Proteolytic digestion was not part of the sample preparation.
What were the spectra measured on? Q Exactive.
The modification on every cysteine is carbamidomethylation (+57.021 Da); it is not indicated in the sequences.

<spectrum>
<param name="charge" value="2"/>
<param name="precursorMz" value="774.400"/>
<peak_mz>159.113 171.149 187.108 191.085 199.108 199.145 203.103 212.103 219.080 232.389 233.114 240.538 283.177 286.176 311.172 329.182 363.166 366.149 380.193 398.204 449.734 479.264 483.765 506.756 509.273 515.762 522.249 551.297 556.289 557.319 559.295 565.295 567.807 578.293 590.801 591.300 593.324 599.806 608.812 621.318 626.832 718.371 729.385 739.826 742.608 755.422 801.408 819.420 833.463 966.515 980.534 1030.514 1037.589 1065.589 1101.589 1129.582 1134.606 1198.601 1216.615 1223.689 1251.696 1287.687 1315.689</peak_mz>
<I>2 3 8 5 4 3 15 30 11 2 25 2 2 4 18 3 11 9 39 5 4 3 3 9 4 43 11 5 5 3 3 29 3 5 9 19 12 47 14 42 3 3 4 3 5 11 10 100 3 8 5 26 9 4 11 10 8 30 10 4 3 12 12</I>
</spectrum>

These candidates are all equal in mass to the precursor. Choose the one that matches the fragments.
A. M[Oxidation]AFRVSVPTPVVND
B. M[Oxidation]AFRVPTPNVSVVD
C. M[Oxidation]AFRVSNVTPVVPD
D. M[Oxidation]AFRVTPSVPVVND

B; M[Oxidation]AFRVPTPNVSVVD.

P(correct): 0.99
Fragment matches:
233.114 → y2
729.385 → y7
219.080 → b2
366.149 → b3
522.249 → b4
621.318 → b5
718.371 → b6
819.420 → b7
1030.514 → b9
515.762 → b9++
1129.582 → b10
565.295 → b10++
1216.615 → b11
608.812 → b11++
1315.689 → b12
557.319 → b5-CH4SO
755.422 → b7-CH4SO
801.408 → b7-H2O
449.734 → b8-H2O++
966.515 → b9-CH4SO
506.756 → b9-H2O++
1065.589 → b10-CH4SO
556.289 → b10-H2O++
1198.601 → b11-H2O
599.806 → b11-H2O++
191.085 → a2
593.324 → a5
1101.589 → a10
1287.687 → a12
159.113 → int. VS-CO
171.149 → int. VV-CO
187.108 → int. VS
199.108 → int. PT
199.145 → int. VV
212.103 → int. PN
286.176 → int. VSV
311.172 → int. PNV
398.204 → int. PNVS
509.273 → int. PTPNV